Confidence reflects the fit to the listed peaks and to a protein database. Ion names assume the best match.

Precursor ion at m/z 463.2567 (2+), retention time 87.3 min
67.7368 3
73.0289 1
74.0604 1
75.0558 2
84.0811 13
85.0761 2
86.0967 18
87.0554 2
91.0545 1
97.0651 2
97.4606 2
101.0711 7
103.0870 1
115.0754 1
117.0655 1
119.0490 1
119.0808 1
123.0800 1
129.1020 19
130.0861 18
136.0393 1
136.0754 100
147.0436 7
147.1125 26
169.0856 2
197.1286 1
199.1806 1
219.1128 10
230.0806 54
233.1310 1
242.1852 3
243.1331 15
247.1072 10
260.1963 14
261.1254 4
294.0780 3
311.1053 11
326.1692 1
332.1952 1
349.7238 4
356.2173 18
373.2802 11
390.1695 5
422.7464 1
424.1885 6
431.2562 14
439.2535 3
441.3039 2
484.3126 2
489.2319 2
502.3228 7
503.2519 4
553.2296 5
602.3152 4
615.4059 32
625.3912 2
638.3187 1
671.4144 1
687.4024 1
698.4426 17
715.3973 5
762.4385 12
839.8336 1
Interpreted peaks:
147.1125 y1
260.1963 y2
373.2802 y3
502.3228 y4
615.4059 y5
762.4385 y6
311.1053 b2
424.1885 b3
553.2296 b4
129.1020 y1-18
130.0861 y1-17
242.1852 y2-18
484.3126 y4-18
698.4426 y6-64
247.1072 b2-64
489.2319 b4-64
602.3152 b5-64
715.3973 b6-64
431.2562 precursor-64^2+
233.1310 int(M(ox)L-28)
243.1331 int(LE)
261.1254 int(M(ox)L)
356.2173 int(LEL)
390.1695 int(M(ox)LE)
503.2519 int(M(ox)LEL)
84.0811 immonium K-17
86.0967 immonium L/I
136.0754 immonium Y
Putative peptide: YM(ox)LELLK
Chance of being right: 99%
Modifications: oxidation on M2; Calculated mass: 924.4990 Da; Explained intensity: 76%; Cleavages seen: 6 of 6; Taxon: Chlamydomonas reinhardtii; Measured neutral mass: 924.499 Da

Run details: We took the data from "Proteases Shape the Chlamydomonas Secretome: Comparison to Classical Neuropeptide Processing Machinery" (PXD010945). Sample source (organism): Chlamydomonas reinhardtii. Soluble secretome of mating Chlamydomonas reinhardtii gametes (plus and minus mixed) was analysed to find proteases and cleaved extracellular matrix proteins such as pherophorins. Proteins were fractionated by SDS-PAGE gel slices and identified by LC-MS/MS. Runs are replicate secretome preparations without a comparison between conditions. Recorded for this sample: material: soluble secretome of mating gametes; extract: SDS-PAGE gel slice, tryptic digest. Digestion was done with trypsin. Mass spectrometer used: Orbitrap Fusion.